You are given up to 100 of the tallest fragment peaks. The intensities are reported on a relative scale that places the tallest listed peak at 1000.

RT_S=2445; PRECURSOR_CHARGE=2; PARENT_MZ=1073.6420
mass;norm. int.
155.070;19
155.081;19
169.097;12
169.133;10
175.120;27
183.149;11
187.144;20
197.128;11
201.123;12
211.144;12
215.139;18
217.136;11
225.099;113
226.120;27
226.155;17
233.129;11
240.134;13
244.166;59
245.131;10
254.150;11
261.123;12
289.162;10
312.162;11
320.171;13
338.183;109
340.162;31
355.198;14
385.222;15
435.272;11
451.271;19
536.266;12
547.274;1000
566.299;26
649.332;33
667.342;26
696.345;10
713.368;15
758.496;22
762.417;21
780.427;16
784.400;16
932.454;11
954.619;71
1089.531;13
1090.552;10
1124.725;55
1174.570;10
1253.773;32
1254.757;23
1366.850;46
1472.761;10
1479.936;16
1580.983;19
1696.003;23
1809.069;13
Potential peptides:
* SHLLDTILEGLPVPLIFIR, confident, 99%
Modified residues: none; Molecular formula: C102H168N24O26; Theoretical neutral mass: 2145.2562 Da; Precursor mass error: +6.2 ppm; Matched intensity: 31%; Cleavages seen: 12 of 18; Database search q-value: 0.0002
Ions assigned: 175.120 is y1 | 225.099 is b2 | 320.171 is b3-H2O | 338.183 is b3 | 435.272 is y3 | 451.271 is b4 | 566.299 is b5 | 649.332 is b6-H2O | 667.342 is b6 | 758.496 is y6 | 762.417 is b7-H2O | 780.427 is b7 | 954.619 is y8 | 1124.725 is y10 | 1253.773 is y11 | 1366.850 is y12 | 1479.936 is y13 | 1580.983 is y14 | 1696.003 is y15

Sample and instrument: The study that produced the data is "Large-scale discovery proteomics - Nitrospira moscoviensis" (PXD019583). Sample species: Nitrospira moscoviensis. Sample conditions: strain: M-1; genome: NZ_CP011801.1; material: cells; medium: NOB mineral salts medium with nitrite; setting: membrane bioreactor, steady state; extract: membrane protein fraction (DDM solubilised). Proteins were cut into peptides with trypsin. Tandem mass spectra were obtained on Q Exactive.